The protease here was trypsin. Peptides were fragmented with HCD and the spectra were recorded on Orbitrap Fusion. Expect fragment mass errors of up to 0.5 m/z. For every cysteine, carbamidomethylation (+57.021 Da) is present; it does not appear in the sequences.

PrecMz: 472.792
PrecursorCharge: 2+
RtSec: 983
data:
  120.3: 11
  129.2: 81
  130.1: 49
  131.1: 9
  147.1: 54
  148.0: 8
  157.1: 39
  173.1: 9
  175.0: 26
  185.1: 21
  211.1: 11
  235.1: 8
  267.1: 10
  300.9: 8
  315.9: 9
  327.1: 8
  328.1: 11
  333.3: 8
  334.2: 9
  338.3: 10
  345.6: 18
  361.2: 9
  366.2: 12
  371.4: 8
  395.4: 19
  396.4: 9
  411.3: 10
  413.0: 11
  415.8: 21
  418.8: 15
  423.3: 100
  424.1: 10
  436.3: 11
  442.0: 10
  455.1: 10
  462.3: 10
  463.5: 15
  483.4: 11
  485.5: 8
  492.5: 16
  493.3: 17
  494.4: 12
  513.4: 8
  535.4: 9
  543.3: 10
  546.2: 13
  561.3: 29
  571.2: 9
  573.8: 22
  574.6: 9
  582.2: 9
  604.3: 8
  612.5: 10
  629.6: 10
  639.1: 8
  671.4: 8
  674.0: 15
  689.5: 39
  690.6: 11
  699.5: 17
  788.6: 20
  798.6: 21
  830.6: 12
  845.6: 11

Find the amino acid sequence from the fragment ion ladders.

With m/z 472.792 and charge 2+, the precursor has a neutral mass of 943.569 Da.

y series (read from the C-terminus; start 19.018, water plus a proton):
y1 147.1: +128.1 = K/Q
y? 333.3: +186.2 = a gap (could be W, or A + D, or E + G, or S + V, in either order)
y? 462.3: +129.0 = E
y? 561.3: +99.0 = V
y? 689.5: +128.2 = K/Q
y? 788.6: +99.1 = V
y? 845.6: +57.0 = G
Final y -> MH+: 99.0 = V

b ions in order from the N-terminus, measured from a proton (1.007):
b? 157.1: +156.1 = a gap (could be R, or G + V, in either order)
b? 483.4: +326.3 = a gap consistent with Y + Y
b? 612.5: +129.1 = E
b? 699.5: +87.0 = S
b? 798.6: +99.1 = V
MH+ - H2O - last b ion: 128.0 = K/Q

The peptide comes out as VGVKVESVK, calculated mass 943.570 Da. Caveat: nothing in these steps tells K from Q.

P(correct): 99%
Peak assignments:
y1: 147.1
y3: 333.3
y4: 462.3
y5: 561.3
y6: 689.5
y7: 788.6
y8: 845.6
y8^2+: 423.3
b2: 157.1
b5: 483.4
b6: 612.5
b7: 699.5
b8: 798.6
y5-H2O: 543.3
a2: 129.2
y6 isotope: 690.6